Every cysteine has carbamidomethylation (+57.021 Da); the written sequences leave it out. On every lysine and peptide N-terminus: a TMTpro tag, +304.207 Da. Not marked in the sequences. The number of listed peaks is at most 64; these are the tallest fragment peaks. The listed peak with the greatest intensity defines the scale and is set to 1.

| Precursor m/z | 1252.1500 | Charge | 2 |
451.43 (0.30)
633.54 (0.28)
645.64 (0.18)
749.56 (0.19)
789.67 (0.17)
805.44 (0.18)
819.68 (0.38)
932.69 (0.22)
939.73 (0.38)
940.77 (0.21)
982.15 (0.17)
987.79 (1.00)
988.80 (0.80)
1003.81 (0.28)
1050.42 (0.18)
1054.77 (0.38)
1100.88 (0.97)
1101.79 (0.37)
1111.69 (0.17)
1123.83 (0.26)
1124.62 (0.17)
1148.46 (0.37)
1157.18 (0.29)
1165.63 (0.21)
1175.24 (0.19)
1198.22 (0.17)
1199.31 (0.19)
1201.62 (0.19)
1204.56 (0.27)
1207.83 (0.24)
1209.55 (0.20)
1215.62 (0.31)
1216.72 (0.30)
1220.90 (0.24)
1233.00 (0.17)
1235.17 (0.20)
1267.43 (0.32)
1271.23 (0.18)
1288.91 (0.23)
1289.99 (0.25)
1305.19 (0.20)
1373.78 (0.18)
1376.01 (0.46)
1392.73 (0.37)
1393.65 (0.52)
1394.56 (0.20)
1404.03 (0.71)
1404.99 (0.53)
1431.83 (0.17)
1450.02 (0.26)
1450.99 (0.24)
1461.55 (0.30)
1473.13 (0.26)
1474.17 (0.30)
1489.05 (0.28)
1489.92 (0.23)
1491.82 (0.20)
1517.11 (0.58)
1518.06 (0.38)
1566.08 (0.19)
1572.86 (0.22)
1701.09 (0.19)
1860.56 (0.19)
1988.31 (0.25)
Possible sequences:
#1 VISYGDDYADLPEYFK (0.90)
Modifications: only the fixed ones | Backbone bonds with an ion: 6 of 15 | Protein match: Protein FAM118B (FAM118B, Q9BPY3) | Location: 300-315 | Residues the ladder does not order: V1-D6, Y8-A9, P12-F15
Annotated peaks: 451.43 y(1), 749.56 b(4)-H2O, 939.73 b(6), 940.77 b(6) isotope, 987.79 y(5), 988.80 y(5) isotope, 1054.77 b(7), 1100.88 y(6), 1101.79 y(6) isotope, 1215.62 y(7), 1216.72 y(7) isotope, 1288.91 b(9), 1404.03 b(10), 1404.99 b(10) isotope, 1450.02 y(9), 1450.99 y(9) isotope, 1517.11 b(11), 1518.06 b(11) isotope

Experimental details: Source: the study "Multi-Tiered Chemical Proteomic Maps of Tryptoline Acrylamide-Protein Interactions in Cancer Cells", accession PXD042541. Biological source: Homo sapiens. Enzyme: trypsin. The spectra were recorded with CID fragmentation. The fragment scans are low resolution (about ±0.5 m/z).